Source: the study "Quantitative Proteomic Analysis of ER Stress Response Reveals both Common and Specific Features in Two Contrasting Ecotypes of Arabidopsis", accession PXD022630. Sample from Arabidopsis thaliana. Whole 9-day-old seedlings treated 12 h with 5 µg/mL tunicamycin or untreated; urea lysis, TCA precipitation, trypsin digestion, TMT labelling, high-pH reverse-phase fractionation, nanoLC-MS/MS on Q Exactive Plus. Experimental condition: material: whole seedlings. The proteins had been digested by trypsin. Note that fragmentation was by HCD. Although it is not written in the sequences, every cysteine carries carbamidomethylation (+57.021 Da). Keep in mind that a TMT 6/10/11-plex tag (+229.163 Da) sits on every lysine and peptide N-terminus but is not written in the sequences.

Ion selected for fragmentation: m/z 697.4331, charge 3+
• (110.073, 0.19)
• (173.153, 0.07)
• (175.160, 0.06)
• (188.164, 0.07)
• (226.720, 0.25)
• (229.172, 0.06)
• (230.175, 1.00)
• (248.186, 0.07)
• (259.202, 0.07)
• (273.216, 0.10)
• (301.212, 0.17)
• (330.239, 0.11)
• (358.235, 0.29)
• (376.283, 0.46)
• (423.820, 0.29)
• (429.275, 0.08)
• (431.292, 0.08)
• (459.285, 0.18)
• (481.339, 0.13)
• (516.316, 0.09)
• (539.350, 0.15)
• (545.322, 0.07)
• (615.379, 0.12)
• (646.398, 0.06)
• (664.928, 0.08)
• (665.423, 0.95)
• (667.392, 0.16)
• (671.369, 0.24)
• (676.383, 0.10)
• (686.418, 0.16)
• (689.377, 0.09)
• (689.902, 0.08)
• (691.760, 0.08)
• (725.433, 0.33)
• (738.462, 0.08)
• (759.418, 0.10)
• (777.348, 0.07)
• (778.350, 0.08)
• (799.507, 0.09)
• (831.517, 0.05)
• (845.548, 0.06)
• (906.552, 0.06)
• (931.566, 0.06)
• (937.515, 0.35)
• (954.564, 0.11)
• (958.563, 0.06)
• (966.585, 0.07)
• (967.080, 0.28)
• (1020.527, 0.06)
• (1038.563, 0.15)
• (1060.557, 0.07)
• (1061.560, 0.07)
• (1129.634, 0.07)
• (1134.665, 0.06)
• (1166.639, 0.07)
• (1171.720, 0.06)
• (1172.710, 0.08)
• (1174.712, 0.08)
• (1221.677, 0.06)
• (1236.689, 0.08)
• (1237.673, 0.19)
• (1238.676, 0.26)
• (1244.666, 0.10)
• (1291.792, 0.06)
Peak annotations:
ion	m/z
intact tag	230.18
y1	376.28
y3^2+	423.82
b1	301.21
b5	686.42
y4^2+	481.34
b4	615.38
a1	273.22
b10	1244.67
b3	516.32
b6	799.51
prec-17^3+	691.76
b2	429.28
y9^2+	738.46
b9	1129.63
y7^2+	646.40
y7	1291.79
y11^2+	831.52
Potential peptides: {"AQSVALSQDDLKK": "99%"}
Modifications: only the fixed ones | Error: +20.2 ppm | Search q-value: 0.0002 | Observed mass: 2089.277 Da | Residues the ladder does not order: S7-D9, L11-K12